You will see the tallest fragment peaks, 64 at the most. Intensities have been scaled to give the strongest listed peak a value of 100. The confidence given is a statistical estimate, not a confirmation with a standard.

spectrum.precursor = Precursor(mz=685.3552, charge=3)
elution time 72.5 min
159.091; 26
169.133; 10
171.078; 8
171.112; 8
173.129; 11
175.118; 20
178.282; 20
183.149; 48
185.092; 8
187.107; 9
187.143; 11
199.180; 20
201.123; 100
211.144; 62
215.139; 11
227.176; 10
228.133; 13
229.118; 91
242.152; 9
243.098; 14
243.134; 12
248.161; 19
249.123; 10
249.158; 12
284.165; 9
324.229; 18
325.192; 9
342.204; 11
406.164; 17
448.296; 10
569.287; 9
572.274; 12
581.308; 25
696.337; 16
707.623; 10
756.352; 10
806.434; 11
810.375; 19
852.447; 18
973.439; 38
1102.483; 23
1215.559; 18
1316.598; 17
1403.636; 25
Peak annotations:
248.161,y2
581.308,y4
696.337,y5
810.375,y6
973.439,y7
1102.483,y8
1215.559,y9
1316.598,y10
1403.636,y11
229.118,b2
201.123,a2
183.149,PL-CO internal
187.143,TL-CO internal
199.180,LI-CO internal
211.144,PL internal
215.139,TL internal
227.176,LI internal
243.134,LE internal
249.123,FT internal
324.229,PLI internal
159.091,immonium W
Best hit: DLVPLISTLEYNDWFTK, 99%
Molecular formula: C97H144N20O29
Calculated monoisotopic mass: 2053.0408 Da
Precursor neutral mass: 2053.044 Da
Order not fixed by the main ion series: D1-L2, V3-I6, W14-F15, T16-K17

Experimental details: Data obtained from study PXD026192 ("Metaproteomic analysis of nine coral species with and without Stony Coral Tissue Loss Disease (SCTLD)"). Conditions of this sample: organism: Meandrina meandrites; material: coral nubbin (tissue with skeleton). The proteins underwent trypsin digestion. Source instrument: Orbitrap Fusion Lumos.